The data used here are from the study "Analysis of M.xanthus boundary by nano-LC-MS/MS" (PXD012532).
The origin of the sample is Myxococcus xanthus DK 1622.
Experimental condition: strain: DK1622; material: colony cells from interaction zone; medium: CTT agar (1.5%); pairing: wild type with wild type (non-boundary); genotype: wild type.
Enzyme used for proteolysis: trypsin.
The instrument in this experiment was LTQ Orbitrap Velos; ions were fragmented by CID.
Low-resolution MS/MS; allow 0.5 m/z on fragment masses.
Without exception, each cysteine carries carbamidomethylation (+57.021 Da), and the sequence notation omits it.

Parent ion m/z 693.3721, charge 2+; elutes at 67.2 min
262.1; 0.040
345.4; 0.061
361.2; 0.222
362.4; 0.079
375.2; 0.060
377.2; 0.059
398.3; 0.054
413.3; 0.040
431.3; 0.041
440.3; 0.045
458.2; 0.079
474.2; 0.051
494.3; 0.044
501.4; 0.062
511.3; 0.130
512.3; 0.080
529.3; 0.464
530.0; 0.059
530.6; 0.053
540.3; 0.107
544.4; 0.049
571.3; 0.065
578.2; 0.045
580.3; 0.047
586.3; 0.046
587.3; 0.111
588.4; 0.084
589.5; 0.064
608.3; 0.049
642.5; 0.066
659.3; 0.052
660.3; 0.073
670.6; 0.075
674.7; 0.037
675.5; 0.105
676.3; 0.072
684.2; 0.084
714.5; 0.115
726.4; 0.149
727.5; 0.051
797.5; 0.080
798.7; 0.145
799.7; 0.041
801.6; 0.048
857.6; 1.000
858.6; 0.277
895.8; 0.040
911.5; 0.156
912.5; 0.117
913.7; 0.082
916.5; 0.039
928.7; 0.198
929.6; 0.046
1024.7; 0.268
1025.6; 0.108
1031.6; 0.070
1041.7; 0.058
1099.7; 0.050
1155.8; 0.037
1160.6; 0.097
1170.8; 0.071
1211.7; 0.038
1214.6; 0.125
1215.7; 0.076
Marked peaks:
- 857.6: y8+
- 928.7: y9+ +A
- 1041.7: y10+ +L
- 1170.8: y11+ +E
- 458.2: b4+
- 529.3: b5+ +A
- 911.5: y9-NH3+
- 1024.7: y10-NH3+
- 440.3: b4-H2O+
- 511.3: b5-H2O+
- 608.3: b6-H2O+
- 501.4: a5+
- 1211.7: a12+
- 684.2: precursor-H2O++
- 858.6: y8+ 13C
- 912.5: y9-NH3+ 13C
- 929.6: y9+ 13C
- 1025.6: y10-NH3+ 13C
Proposed sequence: SQELAPGPQAFIK
How sure: probable, 90%
Modifications: none | Theoretical neutral mass: 1384.7351 Da | Mass error: -3.9 ppm | Bond coverage: 4 of 12 | Precursor neutral mass: 1384.730 Da